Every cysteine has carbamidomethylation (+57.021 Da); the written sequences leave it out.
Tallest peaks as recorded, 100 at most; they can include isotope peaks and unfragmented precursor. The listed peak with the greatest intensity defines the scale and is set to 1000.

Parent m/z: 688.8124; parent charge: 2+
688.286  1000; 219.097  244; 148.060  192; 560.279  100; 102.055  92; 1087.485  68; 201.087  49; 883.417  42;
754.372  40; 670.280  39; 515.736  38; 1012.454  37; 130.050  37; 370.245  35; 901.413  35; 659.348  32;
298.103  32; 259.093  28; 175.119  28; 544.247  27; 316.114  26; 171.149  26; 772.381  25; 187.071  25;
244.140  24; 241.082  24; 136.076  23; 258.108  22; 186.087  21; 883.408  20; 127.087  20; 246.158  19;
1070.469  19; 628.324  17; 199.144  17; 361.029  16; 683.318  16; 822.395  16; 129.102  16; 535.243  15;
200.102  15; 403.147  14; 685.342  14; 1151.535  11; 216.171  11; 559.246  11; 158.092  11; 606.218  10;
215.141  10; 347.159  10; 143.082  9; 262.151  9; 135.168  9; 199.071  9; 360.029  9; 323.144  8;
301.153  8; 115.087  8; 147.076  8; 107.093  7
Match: VVK(carb)EEGSEEGAAE (80%); else (carb)-VVKEEGSEEGAAE (10%)
The fragments leave the site open.
Protein: Large ribosomal subunit protein bL25 (rplY, Q9HVC4); Protein positions: 192-204; Neutral mass: 1375.610 Da
Ion assignments (first sequence): 102.055 (imm E), 115.087 (int AA-CO), 130.050 (y1-H2O), 143.082 (int AA), 148.060 (y1), 171.149 (a2), 187.071 (int EG), 199.144 (b2), 200.102 (int GAA), 201.087 (y2-H2O), 219.097 (y2), 241.082 (int EE-H2O), 258.108 (int EGA), 259.093 (int EE), 298.103 (int EEG-H2O), 316.114 (int EEG), 347.159 (y4), 370.245 (b3), 403.147 (int EEGS), 515.736 (b9^2), 535.243 (b10-H2O^2), 544.247 (b10^2), 628.324 (b5), 685.342 (b6), 754.372 (b7-H2O), 772.381 (b7), 883.417 (b8-H2O), 901.413 (b8), 1012.454 (b9-H2O), 1070.469 (b10-NH3), 1087.485 (b10)

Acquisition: Sample origin: Pseudomonas aeruginosa BWHPSA046. Sample details: strain: PAO1; material: total cell lysate; extract: streptavidin enrichment of desthiobiotin-clicked proteins. Peptides were produced with trypsin as the protease. Data acquired on Q Exactive Plus. Peaks come from MaxQuant's processed lists, in which most multiply charged fragments are given as 1+.